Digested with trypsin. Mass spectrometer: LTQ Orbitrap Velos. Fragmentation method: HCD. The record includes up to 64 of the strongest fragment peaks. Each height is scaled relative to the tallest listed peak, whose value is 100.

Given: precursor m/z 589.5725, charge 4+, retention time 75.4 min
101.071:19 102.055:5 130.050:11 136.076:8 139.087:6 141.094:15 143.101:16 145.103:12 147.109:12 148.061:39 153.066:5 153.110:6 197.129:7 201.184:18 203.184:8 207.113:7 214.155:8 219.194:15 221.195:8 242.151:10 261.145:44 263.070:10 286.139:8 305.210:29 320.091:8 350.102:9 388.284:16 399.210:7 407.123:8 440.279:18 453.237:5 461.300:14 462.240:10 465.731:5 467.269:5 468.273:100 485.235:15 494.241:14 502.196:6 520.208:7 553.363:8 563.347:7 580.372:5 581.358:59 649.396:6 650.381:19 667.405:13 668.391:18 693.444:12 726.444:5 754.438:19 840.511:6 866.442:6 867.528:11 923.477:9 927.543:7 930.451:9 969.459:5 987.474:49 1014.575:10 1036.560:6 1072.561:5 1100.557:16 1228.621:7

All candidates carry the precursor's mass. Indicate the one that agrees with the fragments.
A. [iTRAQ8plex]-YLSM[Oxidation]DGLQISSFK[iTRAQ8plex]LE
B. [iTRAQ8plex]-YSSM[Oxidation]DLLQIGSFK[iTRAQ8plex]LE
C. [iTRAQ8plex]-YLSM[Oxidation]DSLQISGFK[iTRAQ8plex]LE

Result: A, [iTRAQ8plex]-YLSM[Oxidation]DGLQISSFK[iTRAQ8plex]LE.

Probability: 99%
Fragment ions:
mz,ion
101.071,immonium Q
102.055,immonium E
130.050,y1-H2O
136.076,immonium Y
148.061,y1
214.155,internal LQ-CO
242.151,internal LQ
261.145,y2
263.070,internal M[Oxidation]D
286.139,internal DGL
305.210,cleaved tag
320.091,internal M[Oxidation]DG
350.102,internal SM[Oxidation]D
407.123,internal SM[Oxidation]DG
440.279,a1
468.273,b1
553.363,a2
563.347,b2-H2O
580.372,internal FK[iTRAQ8plex]
581.358,b2
649.396,internal SFK[iTRAQ8plex]-H2O
650.381,b3-H2O
667.405,internal SFK[iTRAQ8plex]
668.391,b3
693.444,y3
754.438,internal SSFK[iTRAQ8plex]
840.511,y4
866.442,b5-CH4SO
923.477,b6-CH4SO
927.543,y5
930.451,b5
969.459,b6-H2O
987.474,b6
1014.575,y6
1036.560,b7-CH4SO
1072.561,a7
1100.557,b7
1228.621,b8